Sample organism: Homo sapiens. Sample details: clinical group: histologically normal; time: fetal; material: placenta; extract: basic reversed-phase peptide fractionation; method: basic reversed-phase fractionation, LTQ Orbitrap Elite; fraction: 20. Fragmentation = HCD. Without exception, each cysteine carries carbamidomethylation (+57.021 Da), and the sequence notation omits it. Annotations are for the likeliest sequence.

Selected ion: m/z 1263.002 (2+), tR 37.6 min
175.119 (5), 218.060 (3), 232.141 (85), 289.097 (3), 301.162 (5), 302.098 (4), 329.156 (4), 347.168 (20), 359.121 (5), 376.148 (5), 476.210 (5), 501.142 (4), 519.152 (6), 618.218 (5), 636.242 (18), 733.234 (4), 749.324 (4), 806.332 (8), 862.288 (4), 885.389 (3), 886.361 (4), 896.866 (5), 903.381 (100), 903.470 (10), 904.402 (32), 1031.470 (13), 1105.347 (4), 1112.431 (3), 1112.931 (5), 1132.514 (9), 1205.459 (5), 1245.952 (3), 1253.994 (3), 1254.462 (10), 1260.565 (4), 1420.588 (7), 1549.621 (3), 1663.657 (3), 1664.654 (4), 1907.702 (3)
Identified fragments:
mz,ion
175.119,y1 +R
232.141,y2 +G
347.168,y3 +N(deam)
476.210,y4 +E
636.242,y5 +C
749.324,y6 +I
302.098,b3 +DGE
359.121,b4 +G
519.152,b5 +C
618.218,b6 +V
862.288,b8 +DE
329.156,y3-H2O
885.389,y8-H2O
501.142,b5-H2O
1253.994,p-H2O²⁺
218.060,internal GC
289.097,internal CQ
Call: DGEGCVDENECQTKPGICEN(deam)GR
Probability correct: 99%
Monoisotopic mass: 2523.9901 Da; Share of listed intensity explained: 42%; Bonds covered: 11 of 21; From protein: Fibrillin-1 (FBN1, P35555); Neutral mass: 2523.989 Da